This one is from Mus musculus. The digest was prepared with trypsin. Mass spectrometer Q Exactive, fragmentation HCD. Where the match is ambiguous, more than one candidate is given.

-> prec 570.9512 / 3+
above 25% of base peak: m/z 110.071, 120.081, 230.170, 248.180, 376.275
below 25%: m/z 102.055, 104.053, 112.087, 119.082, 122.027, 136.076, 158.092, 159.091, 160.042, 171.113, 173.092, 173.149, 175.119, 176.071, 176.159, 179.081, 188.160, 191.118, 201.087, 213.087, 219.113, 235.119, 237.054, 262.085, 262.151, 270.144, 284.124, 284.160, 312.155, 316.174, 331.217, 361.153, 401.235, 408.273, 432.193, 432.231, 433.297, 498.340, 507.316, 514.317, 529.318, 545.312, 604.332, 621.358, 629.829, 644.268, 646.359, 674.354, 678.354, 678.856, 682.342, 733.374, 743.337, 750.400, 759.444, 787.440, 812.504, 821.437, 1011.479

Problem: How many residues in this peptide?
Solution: A total of 13 residues.

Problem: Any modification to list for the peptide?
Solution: Yes. Mods: carbamidomethylation on C2 and a TMT 6/10/11-plex tag on K13.

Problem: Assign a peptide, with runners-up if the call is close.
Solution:
- TC[Carbamidomethyl]VAPDVFAENMK[TMT6plex] | 99%

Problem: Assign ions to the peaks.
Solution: 376.275 y1; 507.316 y2; 621.358 y3; 750.400 y4; 821.437 y5; 262.085 b2; 361.153 b3; 432.193 b4; 644.268 b6; 743.337 b7; 604.332 y3-NH3; 733.374 y4-NH3; 284.124 internal APD; 312.155 internal PDV; 102.055 imm. E; 104.053 imm. M; 120.081 imm. F; 230.170 tag ion